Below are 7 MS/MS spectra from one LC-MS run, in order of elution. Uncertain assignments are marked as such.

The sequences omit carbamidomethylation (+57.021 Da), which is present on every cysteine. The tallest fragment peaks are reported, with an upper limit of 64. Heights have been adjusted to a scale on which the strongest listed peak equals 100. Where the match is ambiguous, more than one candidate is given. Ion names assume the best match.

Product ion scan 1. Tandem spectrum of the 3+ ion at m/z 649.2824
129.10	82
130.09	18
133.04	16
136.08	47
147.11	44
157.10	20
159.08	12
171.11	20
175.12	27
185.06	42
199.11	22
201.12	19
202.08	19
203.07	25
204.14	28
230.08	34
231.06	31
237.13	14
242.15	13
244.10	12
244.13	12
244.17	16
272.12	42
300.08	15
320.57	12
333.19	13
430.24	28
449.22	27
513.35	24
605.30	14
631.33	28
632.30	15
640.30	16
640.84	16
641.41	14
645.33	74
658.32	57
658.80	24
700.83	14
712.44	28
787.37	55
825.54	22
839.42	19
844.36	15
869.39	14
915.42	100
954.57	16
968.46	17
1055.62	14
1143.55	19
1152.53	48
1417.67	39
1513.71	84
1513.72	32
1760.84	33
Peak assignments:
147.11 y1 +K
333.19 y2 +W
645.33 y5 +PNT
839.42 y7 +GH
968.46 y8 +Q(deam)
658.80 y11²⁺ +YGQ
230.08 b2 +ND
129.10 y1-H2O
130.09 y1-NH3
300.08 b3-NH3
202.08 a2
136.08 imm(Y)
Candidates:
#1 NDSDPTYGQQ(deam)GHPNTWK, possible
#2 N(deam)DSDPTYGQQGHPNTWK, unlikely
The doubt is over which residue is modified.

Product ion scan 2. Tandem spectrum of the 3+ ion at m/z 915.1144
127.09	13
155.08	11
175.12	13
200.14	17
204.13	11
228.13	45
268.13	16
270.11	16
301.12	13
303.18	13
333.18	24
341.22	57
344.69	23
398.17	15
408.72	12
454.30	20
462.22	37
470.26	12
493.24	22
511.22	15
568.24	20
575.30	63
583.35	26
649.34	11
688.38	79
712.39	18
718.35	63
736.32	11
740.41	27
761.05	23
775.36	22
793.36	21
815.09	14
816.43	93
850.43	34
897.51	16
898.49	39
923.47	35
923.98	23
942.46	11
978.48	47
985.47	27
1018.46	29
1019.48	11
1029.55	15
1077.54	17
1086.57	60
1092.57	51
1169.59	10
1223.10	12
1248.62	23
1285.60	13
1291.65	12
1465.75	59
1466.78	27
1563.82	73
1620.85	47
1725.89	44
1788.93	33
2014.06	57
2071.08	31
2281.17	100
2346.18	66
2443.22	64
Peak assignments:
175.12 y1 +R
303.18 y2 +Q
688.38 y6
344.69 y6²⁺
816.43 y7 +Q
408.72 y7²⁺
942.46 y16²⁺
1169.59 b11-H2O
Candidates:
#1 EGGPLLYENITFVYNSEQLNGTQR picked at isotope +1, unlikely
#2 EGGPLLYENITFVYN(deam)SEQLNGTQR, unlikely
Deamidation and a 13C precursor both add about 1 Da.

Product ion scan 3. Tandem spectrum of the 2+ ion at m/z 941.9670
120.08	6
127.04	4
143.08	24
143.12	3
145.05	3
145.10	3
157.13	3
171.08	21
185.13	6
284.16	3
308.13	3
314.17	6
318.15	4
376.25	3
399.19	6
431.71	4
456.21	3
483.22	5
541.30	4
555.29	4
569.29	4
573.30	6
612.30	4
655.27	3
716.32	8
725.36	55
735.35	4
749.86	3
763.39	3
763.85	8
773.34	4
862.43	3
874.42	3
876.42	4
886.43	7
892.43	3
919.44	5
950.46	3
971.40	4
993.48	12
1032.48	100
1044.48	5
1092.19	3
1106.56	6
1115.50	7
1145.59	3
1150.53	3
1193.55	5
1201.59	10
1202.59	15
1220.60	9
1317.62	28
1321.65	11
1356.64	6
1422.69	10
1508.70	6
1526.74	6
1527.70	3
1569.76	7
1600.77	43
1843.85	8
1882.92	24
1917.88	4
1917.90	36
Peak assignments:
376.25 y3 +K(me)SK
763.39 y6 +EEE
892.43 y7 +E
993.48 y8 +T
1106.56 y9 +L
1220.60 y10 +N
1321.65 y11 +T
1422.69 y12 +T
1569.76 y13 +F
185.13 b2 +IA
314.17 b3 +E
874.42 y7-H2O
1202.59 y10-H2O
876.42 y15-H2O²⁺
157.13 a2
1882.92 prec
120.08 imm(F)
Candidates:
#1 IAEFTTNLTEEEEK(me)SK, possible
#2 IAEFTTNLTEEEEKSK(me), unlikely
The doubt is over which residue is modified.

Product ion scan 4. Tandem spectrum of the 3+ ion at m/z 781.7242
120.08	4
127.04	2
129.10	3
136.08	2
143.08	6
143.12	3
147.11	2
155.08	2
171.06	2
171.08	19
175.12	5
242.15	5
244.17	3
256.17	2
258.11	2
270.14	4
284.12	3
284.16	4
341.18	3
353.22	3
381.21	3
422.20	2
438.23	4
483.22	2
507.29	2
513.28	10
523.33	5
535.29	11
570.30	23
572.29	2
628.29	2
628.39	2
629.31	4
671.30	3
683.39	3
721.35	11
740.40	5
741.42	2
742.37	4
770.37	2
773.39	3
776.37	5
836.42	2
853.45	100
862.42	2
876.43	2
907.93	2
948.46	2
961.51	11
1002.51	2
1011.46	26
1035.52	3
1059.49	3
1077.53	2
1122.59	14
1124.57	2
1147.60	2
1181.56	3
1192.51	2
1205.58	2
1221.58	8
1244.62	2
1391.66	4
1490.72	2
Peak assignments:
175.12 y1 +R
513.28 y5
570.30 y6 +G
683.39 y7 +I
740.40 y8 +G
853.45 y9 +P(ox)
1122.59 y12 +P(ox)GV
284.12 b3 +GEP
721.35 b8
1077.53 b12
1221.58 b14 +GS
1391.66 b16 +P(ox)G
1490.72 b17 +V
836.42 y9-NH3
143.08 P(ox)G-CO internal
155.08 PG internal
171.08 P(ox)G internal
258.11 P(ox)GS internal
270.14 P(ox)GV internal
284.16 P(ox)GL internal
341.18 GLP(ox)G internal
381.21 PP(ox)GL internal
422.20 PGPP(ox)G internal
438.23 P(ox)GIGP internal
535.29 PGPP(ox)GL internal
Candidates:
#1 GEPGPP(ox)GLP(ox)GSVGSP(ox)GVP(ox)GIGPP(ox)GAR, unlikely
#2 GEP(ox)GPPGLP(ox)GSVGSP(ox)GVP(ox)GIGPP(ox)GAR, unlikely
The doubt is over which residue is modified.

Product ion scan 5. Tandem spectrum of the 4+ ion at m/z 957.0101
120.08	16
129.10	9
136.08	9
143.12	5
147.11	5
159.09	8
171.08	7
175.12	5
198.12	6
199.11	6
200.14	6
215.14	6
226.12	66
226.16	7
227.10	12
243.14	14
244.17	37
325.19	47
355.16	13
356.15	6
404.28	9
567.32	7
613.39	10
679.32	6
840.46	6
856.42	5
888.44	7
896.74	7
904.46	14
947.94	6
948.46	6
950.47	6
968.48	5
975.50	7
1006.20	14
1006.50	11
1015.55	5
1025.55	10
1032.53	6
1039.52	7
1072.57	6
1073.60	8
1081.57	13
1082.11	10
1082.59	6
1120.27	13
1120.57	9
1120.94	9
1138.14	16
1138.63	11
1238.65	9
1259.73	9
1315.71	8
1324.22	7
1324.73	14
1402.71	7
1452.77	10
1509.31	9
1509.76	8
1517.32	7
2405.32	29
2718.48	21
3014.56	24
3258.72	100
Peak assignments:
147.11 y1 +K
244.17 y2 +P
1315.71 y12
1025.55 y19²⁺
1082.11 y20²⁺ +I
1138.63 y21²⁺ +L
2405.32 y22 +E
1259.73 y23²⁺ +L
1324.22 y24²⁺ +E
2718.48 y25 +A
1452.77 y26²⁺ +W
3258.72 y29 +PEQ
243.14 b2 +LE
567.32 b5 +PQV
129.10 y1-H2O
226.16 y2-H2O
3014.56 y27-H2O
1402.71 b12-H2O
1120.57 b19-NH3²⁺
215.14 a2
198.12 PQ-CO internal
199.11 EP-CO internal
226.12 PQ internal
227.10 EP internal
325.19 PQV internal
355.16 EPQ internal
159.09 imm(W)
1324.73 y24²⁺ 13C
Candidates:
#1 LEPQVPEQWAELELIVQ(deam)RPGPVPAHSLCGHLVPK, likely

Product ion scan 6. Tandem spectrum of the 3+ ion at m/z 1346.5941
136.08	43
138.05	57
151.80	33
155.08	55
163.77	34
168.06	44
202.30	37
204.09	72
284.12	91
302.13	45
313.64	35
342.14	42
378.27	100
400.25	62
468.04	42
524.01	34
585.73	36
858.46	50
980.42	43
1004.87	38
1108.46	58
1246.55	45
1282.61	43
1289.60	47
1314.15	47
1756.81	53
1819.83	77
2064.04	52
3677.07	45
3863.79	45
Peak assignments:
1246.55 y21²⁺
136.08 imm(Y)
Candidates:
#1 ETVISSDSSPAVEN(deam)EHPQETPESNNSVYTSFM(ox)KSHR, unlikely
#2 YISTTQIACNHM(ox)NTDSLATDSSPTHKPWSVCLDDR, unlikely
#3 ETVISSDSSPAVENEHPQETPESNNSVYTSFM(ox)KSHR picked at isotope +1, unlikely

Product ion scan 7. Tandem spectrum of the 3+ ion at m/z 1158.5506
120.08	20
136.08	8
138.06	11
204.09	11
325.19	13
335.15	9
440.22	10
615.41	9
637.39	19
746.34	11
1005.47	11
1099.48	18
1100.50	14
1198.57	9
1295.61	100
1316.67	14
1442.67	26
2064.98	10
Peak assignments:
335.15 y2 +CR
1099.48 y9
1198.57 y10 +V
1295.61 y11 +P
1442.67 y12 +F
1005.47 b9
1316.67 b12 +PTI
325.19 PIN internal
440.22 PIND internal
120.08 imm(F)
136.08 imm(Y)
Candidates:
#1 TPEQFPFASPTIPINDFEFPVGTSLNYECR, possible

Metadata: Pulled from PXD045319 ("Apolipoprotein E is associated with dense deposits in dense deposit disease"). Taxonomy: Homo sapiens. FFPE kidney sections; glomeruli laser-microdissected, heat-extracted in Tris/zwittergent, reduced (TCEP), alkylated, trypsin/LysC digested; nanoLC C18 80-min gradient, DDA on Orbitrap Exploris 480 or Q Exactive HF. Sample conditions: material: laser-microdissected glomeruli (FFPE kidney biopsy). Peptides were produced with trypsin as the protease.